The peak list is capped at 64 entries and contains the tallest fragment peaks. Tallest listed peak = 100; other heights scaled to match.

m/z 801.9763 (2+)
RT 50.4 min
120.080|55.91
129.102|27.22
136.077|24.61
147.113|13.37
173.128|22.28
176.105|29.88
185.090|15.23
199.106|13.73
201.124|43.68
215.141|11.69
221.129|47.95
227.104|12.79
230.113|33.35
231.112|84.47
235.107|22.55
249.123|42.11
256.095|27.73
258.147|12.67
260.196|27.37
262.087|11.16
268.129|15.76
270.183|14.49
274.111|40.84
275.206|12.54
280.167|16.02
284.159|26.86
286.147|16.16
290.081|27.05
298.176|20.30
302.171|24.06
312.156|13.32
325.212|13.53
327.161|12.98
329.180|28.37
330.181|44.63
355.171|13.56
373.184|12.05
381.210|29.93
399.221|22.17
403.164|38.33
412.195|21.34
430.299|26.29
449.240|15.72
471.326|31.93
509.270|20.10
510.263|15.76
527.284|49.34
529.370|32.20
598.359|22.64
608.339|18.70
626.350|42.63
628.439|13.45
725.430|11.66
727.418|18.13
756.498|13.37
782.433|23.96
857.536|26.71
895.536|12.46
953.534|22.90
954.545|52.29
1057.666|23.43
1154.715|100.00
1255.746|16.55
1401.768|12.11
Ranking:
* FTVTPSITQVVGILK [99%]
PTMs: none
Chemical formula: C75H127N17O21
Calculated mass: 1601.9392 Da
Bond coverage: 10 of 14
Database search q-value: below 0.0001
Ions assigned: y11+ (1154.715), b2-H2O+ (231.112), imm F (120.080), internal-PSITQ (527.284), a2+ (221.129), b3-H2O+ (330.181), internal-PSITQV (626.350), b2+ (249.123), y5+ (529.370), internal-TQV (329.180), y2+ (260.196), y1-H2O+ (129.102), internal-TVT-H2O (284.159), y8+ (857.536), y4+ (430.299), internal-TVT (302.171), y10+ (1057.666), internal-TVTP (399.221), internal-VTP (298.176), internal-VTP-H2O (280.167), b4+ (449.240), internal-VGI (270.183), y6+ (628.439), y1+ (147.113), y7+ (756.498)

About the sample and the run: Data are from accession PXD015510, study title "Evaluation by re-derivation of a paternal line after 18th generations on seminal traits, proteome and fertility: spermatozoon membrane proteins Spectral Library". The sample was taken from Oryctolagus cuniculus cuniculus. Experimental condition: strain: paternal line R; material: spermatozoa. enzyme=trypsin. Tandem mass spectra were obtained on TripleTOF 5600.